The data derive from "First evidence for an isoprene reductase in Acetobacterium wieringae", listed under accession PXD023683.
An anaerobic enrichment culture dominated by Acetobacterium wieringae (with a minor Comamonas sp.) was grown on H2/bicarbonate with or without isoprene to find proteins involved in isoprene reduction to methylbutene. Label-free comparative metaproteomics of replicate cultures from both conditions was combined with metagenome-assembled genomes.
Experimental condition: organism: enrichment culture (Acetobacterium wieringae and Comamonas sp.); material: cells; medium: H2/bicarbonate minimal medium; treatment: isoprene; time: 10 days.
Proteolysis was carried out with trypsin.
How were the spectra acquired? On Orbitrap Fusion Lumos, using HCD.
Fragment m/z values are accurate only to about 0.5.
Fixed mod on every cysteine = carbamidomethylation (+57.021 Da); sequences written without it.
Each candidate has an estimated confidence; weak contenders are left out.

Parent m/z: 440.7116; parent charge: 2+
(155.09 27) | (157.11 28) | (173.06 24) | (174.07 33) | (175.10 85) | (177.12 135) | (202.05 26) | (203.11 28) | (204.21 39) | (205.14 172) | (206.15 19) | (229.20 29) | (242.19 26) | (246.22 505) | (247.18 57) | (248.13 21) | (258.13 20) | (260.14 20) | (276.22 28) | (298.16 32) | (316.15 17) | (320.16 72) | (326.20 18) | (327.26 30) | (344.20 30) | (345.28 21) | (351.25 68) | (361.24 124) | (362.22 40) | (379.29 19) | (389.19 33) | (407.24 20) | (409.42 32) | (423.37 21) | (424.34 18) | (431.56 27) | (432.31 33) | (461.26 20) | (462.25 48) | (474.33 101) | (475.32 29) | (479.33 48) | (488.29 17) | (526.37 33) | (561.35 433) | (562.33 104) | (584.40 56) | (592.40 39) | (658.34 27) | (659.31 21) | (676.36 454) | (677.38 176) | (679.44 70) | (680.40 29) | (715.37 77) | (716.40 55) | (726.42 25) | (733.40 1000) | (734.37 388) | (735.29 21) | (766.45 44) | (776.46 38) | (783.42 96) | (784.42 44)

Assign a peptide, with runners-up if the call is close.
FGDSLDAR - 99%

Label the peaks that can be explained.
157.11 [y1-18]; 175.10 [y1]; 177.12 [a2]; 205.14 [b2]; 246.22 [y2]; 320.16 [b3]; 344.20 [y3-17]; 361.24 [y3]; 362.22 [y3 M+1]; 389.19 [b4-18]; 407.24 [b4]; 474.33 [y4]; 475.32 [y4 M+1]; 561.35 [y5]; 562.33 [y5 M+1]; 658.34 [y6-18]; 676.36 [y6]; 677.38 [y6 M+1]; 715.37 [y7-18]; 733.40 [y7]; 734.37 [y7 M+1]

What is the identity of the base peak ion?
m/z 733.40 is assigned as y7, that is, the last 7 residues (GDSLDAR), charge 1+.

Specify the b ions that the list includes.
b2, b3 and b4.

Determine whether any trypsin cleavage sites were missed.
None were missed.

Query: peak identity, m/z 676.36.
What appears at m/z 676.36 is y6, namely the last 6 residues (DSLDAR), charge 1+.